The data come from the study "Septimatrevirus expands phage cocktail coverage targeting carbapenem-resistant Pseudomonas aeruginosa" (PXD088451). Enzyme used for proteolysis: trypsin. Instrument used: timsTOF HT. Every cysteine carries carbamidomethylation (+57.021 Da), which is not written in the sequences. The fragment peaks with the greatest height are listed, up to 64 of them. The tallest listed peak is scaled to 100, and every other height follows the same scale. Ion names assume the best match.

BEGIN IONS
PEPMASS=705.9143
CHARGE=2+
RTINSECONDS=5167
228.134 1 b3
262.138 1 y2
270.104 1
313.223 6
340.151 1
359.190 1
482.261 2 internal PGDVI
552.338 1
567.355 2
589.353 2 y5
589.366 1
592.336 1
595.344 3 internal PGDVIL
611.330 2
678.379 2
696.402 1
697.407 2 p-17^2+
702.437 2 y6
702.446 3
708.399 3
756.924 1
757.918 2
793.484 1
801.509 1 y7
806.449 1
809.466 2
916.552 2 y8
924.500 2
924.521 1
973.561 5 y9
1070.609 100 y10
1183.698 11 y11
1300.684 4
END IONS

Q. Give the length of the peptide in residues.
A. Number of residues: 14.

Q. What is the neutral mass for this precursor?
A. Using (m/z − 1.00728) × 2, the mass is 1409.814 Da.

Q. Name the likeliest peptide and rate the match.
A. GGLLPGDVILTIDK
Est. probability: 99%

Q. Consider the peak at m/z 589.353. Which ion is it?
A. The peak at m/z 589.353 comes from y5, that is, the last 5 residues (LTIDK), charge 1+.

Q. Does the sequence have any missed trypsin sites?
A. The peptide contains none.

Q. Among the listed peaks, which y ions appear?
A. y2, y5, y6, y7, y8, y9, y10 and y11.